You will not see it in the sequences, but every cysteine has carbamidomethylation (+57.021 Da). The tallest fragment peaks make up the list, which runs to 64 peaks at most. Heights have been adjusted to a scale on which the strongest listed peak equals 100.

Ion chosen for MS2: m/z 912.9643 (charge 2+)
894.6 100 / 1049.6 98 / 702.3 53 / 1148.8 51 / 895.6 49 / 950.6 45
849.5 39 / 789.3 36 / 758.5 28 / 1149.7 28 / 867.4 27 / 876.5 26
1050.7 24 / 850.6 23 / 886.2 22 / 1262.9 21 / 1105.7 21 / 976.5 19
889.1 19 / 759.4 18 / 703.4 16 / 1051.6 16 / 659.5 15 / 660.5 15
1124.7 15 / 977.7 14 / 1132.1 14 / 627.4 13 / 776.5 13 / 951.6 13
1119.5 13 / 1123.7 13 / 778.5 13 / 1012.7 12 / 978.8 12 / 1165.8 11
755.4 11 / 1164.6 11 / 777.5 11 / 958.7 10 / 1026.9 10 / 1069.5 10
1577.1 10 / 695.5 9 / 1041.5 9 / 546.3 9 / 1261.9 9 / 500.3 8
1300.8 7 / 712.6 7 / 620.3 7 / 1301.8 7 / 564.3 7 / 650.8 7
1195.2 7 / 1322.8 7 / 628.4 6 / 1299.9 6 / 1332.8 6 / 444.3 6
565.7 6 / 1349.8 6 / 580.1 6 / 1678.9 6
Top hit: M[Oxidation]TPFALVVTFPAGASDGK, confident, 99%
PTMs: oxidation on M1
Precursor mass error: +0.7 ppm
Bonds covered: 9 of 17
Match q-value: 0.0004
Neutral mass: 1823.914 Da
Stretches of unproven order: M1-T2, P3-F4, P11-G17
Annotated peaks:
894.6 100 ? / 1049.6 98 y11 / 702.3 53 y8 / 1148.8 51 y12 / 895.6 49 ? / 950.6 45 y10
849.5 39 y9 / 789.3 36 y16^2 / 758.5 28 b7-18 / 1149.7 28 y12 13C / 867.4 27 ? / 876.5 26 ?
1050.7 24 y11 13C / 850.6 23 y9 13C / 886.2 22 ? / 1262.9 21 ? / 1105.7 21 b10-18 / 976.5 19 b9
889.1 19 ? / 759.4 18 b7-18 13C / 703.4 16 y8 13C / 1051.6 16 ? / 659.5 15 b6-18 / 660.5 15 ?
1124.7 15 ? / 977.7 14 b9 13C / 1132.1 14 ? / 627.4 13 ? / 776.5 13 b7 / 951.6 13 y10 13C
1119.5 13 ? / 1123.7 13 b10 / 778.5 13 ? / 1012.7 12 ? / 978.8 12 ? / 1165.8 11 ?
755.4 11 ? / 1164.6 11 ? / 777.5 11 ? / 958.7 10 ? / 1026.9 10 ? / 1069.5 10 ?
1577.1 10 ? / 695.5 9 ? / 1041.5 9 ? / 546.3 9 b5-18 / 1261.9 9 ? / 500.3 8 ?
1300.8 7 ? / 712.6 7 ? / 620.3 7 ? / 1301.8 7 ? / 564.3 7 b5 / 650.8 7 ?
1195.2 7 ? / 1322.8 7 ? / 628.4 6 ? / 1299.9 6 ? / 1332.8 6 y14 / 444.3 6 ?
565.7 6 ? / 1349.8 6 ? / 580.1 6 ? / 1678.9 6 b17

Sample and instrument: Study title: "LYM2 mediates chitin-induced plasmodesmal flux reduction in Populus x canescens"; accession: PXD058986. The material is from Populus tremula x Populus alba. The sample: strain: INRA 717-1B4; material: leaf; extract: chitin bead affinity pull-down, SDS-PAGE gel slice in-gel tryptic digest. Digest: trypsin. The data come from LTQ Orbitrap Velos. Expect fragment mass errors of up to 0.5 m/z.